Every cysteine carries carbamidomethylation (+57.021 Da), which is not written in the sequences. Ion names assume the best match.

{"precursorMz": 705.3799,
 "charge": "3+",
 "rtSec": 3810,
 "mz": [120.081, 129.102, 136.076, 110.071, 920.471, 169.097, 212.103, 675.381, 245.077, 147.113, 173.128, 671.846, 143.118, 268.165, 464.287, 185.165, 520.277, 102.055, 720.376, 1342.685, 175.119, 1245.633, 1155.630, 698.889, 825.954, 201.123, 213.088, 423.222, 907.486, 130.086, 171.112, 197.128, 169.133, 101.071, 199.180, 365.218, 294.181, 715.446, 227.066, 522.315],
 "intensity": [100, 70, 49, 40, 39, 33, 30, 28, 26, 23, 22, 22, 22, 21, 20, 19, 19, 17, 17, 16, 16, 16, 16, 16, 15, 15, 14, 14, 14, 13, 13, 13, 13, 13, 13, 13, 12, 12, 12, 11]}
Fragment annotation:
mz,ion
147.113,y1+ +K
294.181,y2+ +F
423.222,y3+ +E
920.471,y8+
1245.633,y11+ +PID
1342.685,y12+ +P
671.846,y12++
720.376,y13++ +P
169.097,b2+ +PA
268.165,b3+ +V
365.218,b4+ +P
464.287,b5+ +V
675.381,b7+ +PN
129.102,y1-H2O+
130.086,y1-NH3+
143.118,AV-CO internal
169.133,VP-CO internal
171.112,AV internal
173.128,SL-CO internal
197.128,VP internal
201.123,SL internal
212.103,PN internal
213.088,DP internal
520.277,PPPID internal
102.055,immonium E
120.081,immonium F
Likeliest peptide: PAVPVPNPPPIDPASLEEFK - very strong
Modifications: none | Formula: C99H152N22O29 | Calculated mass: 2113.1096 Da | Precursor error: +3.9 ppm | Bond coverage: 11 of 19 | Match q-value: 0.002 | Precursor neutral mass: 2113.118 Da | Residues the ladder does not order: P1-A2, P6-N7, P10-D12, P13-E17

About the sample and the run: Cleavage enzyme: trypsin. The data come from Q Exactive HF-X.